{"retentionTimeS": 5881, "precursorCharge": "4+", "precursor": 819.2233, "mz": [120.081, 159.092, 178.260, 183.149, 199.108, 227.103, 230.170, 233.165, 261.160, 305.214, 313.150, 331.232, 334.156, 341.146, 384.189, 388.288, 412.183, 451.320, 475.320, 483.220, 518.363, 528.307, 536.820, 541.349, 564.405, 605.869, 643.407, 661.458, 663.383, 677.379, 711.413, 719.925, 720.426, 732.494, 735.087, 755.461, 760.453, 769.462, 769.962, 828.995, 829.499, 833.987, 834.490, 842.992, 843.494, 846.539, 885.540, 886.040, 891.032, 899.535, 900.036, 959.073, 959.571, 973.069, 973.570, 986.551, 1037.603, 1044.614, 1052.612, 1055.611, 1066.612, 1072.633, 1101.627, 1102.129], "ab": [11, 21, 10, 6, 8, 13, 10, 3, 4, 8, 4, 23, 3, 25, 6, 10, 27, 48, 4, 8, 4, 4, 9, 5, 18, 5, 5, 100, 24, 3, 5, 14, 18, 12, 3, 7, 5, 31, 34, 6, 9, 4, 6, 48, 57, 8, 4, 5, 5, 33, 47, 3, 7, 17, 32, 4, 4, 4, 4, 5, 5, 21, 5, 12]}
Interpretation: ESK[TMTpro]K[TMTpro]EDLVFIFWAPENAPLK[TMTpro]
Posterior probability: 99%
Matched intensity: 85%
Cleavages seen: 14 of 19
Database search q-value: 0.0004
Protein's organism: Mus musculus
Observed mass: 3272.864 Da
Stretches of unproven order: E1-K4, W12-A13, P14-E15
Fragment assignments: 451.32 (y_1) | 564.41 (y_2) | 661.46 (y_3) | 331.23 (y_3++) | 732.49 (y_4) | 846.54 (y_5) | 1072.63 (y_7) | 536.82 (y_7++) | 541.35 (b_4++) | 605.87 (b_5++) | 663.38 (b_6++) | 719.93 (b_7++) | 769.46 (b_8++) | 842.99 (b_9++) | 899.54 (b_10++) | 973.07 (b_11++) | 1101.63 (b_13++) | 1055.61 (y_7-NH3) | 528.31 (y_7-NH3++) | 711.41 (b_7-NH3++) | 760.45 (b_8-H2O++) | 833.99 (b_9-H2O++) | 199.11 (internal PE-CO) | 227.10 (internal PE) | 233.17 (internal FI-CO) | 261.16 (internal FI) | 334.16 (internal FW) | 341.15 (internal PEN) | 412.18 (internal APEN) | 677.38 (internal K[TMTpro]ED) | 120.08 (Imm-F) | 159.09 (Imm-W) | 305.21 (tag ion) | 720.43 (b_7++ isotope) | 769.96 (b_8++ isotope) | 834.49 (b_9-H2O++ isotope) | 843.49 (b_9++ isotope) | 900.04 (b_10++ isotope) | 973.57 (b_11++ isotope) | 1102.13 (b_13++ isotope)

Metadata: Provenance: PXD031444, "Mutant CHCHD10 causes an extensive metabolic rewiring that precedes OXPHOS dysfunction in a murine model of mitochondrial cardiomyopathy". The biological material was derived from Mus musculus. Sample conditions: material: heart. Proteins were digested with trypsin. The fragmentation method was HCD, and the measurements were made on Orbitrap Fusion Lumos.